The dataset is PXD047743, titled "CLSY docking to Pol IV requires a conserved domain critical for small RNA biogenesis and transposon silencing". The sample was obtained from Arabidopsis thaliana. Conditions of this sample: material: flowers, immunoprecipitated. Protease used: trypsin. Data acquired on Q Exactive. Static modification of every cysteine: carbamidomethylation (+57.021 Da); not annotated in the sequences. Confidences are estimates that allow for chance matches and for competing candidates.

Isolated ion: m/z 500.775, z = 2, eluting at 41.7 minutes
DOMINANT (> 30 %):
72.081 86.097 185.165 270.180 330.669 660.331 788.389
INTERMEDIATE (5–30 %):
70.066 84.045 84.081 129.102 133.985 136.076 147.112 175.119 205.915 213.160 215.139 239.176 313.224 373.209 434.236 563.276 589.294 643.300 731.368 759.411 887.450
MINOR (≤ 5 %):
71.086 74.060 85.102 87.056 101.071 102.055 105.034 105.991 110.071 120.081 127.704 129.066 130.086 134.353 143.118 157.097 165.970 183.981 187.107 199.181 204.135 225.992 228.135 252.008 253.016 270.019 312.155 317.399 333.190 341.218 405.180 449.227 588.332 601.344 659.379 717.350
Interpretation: LVGAPETSRA
Conf.: 99%
Formula: C42H73N13O15
Share of listed intensity explained: 77%
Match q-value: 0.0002
Measured neutral mass: 999.535 Da
Residues the ladder does not order: S8-A10
What each peak is:
- y3, 333.190
- y4, 434.236
- y5, 563.276
- y6, 660.331
- y6++, 330.669
- y7, 731.368
- y8, 788.389
- y9, 887.450
- b2, 213.160
- b3, 270.180
- b4, 341.218
- y6-NH3, 643.300
- a2, 185.165
- a4, 313.224
- internal GA-CO, 101.071
- internal GA, 129.066
- internal VG-CO, 129.102
- internal VG, 157.097
- internal VGA, 228.135
- Imm-P, 70.066
- Imm-V, 72.081
- Imm-T, 74.060
- Imm-E-H2O, 84.045
- Imm-L/I, 86.097
- Imm-E, 102.055